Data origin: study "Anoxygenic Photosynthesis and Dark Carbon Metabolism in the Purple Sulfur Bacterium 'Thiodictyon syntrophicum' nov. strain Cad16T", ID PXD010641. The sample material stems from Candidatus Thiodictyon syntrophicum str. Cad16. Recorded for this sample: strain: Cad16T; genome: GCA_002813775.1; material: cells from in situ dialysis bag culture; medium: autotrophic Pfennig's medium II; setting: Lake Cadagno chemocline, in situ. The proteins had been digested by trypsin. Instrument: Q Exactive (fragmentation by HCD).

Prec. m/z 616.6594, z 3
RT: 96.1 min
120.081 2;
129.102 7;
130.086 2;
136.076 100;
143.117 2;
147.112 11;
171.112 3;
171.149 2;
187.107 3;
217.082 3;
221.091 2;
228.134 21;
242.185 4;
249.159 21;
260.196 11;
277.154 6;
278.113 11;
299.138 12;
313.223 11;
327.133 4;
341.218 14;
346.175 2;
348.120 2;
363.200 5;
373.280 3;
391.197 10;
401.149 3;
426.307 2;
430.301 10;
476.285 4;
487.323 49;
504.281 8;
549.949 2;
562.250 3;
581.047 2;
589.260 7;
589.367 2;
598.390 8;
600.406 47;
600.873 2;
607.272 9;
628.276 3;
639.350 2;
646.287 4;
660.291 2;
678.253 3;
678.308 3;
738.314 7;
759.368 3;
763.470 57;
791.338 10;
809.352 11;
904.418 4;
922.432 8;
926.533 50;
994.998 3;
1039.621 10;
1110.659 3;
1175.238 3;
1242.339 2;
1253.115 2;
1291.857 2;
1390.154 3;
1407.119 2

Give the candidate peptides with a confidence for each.
YGGLSEMALYYIGGIIK
Assignment confidence: high

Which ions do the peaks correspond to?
[(147.112, "y1"), (260.196, "y2"), (373.280, "y3"), (430.301, "y4"), (487.323, "y5"), (600.406, "y6"), (763.470, "y7"), (926.533, "y8"), (1039.621, "y9"), (1110.659, "y10"), (221.091, "b2"), (278.113, "b3"), (391.197, "b4"), (607.272, "b6"), (738.314, "b7"), (809.352, "b8"), (922.432, "b9"), (129.102, "y1-H2O"), (130.086, "y1-NH3"), (242.185, "y2-H2O"), (589.260, "b6-H2O"), (791.338, "b8-H2O"), (904.418, "b9-H2O"), (363.200, "a4"), (143.117, "int GL-CO"), (171.112, "int GL"), (217.082, "int SE"), (228.134, "int GGL"), (249.159, "int LY-CO"), (277.154, "int LY"), (299.138, "int YY-CO"), (327.133, "int YY"), (341.218, "int IGGI"), (348.120, "int SEM"), (136.076, "imm. Y")]

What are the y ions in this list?
y1, y2, y3, y4, y5, y6, y7, y8, y9 and y10.

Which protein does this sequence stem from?
Glutamine synthetase (THSYN_00045, A0A2K8U1V3), residues 286 to 302.